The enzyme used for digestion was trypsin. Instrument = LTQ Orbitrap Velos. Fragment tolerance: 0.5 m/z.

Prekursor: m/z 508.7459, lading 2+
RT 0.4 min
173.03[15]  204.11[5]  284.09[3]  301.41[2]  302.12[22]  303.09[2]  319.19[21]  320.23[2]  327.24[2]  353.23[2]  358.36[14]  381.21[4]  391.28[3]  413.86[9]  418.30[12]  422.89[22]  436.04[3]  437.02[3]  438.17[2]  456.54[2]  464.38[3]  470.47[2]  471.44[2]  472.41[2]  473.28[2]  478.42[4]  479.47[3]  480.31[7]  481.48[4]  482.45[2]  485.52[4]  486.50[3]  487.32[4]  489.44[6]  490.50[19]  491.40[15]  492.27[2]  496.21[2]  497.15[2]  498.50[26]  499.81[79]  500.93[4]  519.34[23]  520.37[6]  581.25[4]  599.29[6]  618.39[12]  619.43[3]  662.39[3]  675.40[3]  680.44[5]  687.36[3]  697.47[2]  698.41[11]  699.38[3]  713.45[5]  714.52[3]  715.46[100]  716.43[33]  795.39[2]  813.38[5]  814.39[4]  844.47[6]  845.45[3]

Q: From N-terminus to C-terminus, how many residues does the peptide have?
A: Length: 10 residues.

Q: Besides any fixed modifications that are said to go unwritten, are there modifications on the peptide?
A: Modifications to report: none.

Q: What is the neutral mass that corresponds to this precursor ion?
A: 1015.477 Da [(m/z − 1.00728) × 2].

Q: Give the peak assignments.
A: y2 +GK (204.11) | y3 +D (319.19) | y4 +V (418.30) | y5 +T (519.34) | y6 +V (618.39) | y7 +P (715.46) | y7^2 (358.36) | y8 +E (844.47) | y8^2 (422.89) | b2 +GD (173.03) | b3 +E (302.12) | b6 +PVT (599.29) | b7 +V (698.41) | b8 +D (813.38) | y7-H2O (697.47) | y8-H2O^2 (413.86) | b3-H2O (284.09) | b4-H2O (381.21) | b6-H2O (581.25) | b7-H2O (680.44) | b8-H2O (795.39) | precursor-H2O^2 (499.81) | y5 13C (520.37) | y6 13C (619.43) | b7 13C (699.38) | y7 13C (716.43) | y8 13C (845.45)

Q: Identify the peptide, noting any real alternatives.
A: GDEPVTVDGK (prob. 0.99)

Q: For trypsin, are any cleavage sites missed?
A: Missed cleavages: none.

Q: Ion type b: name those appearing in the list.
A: b2, b3, b6, b7 and b8.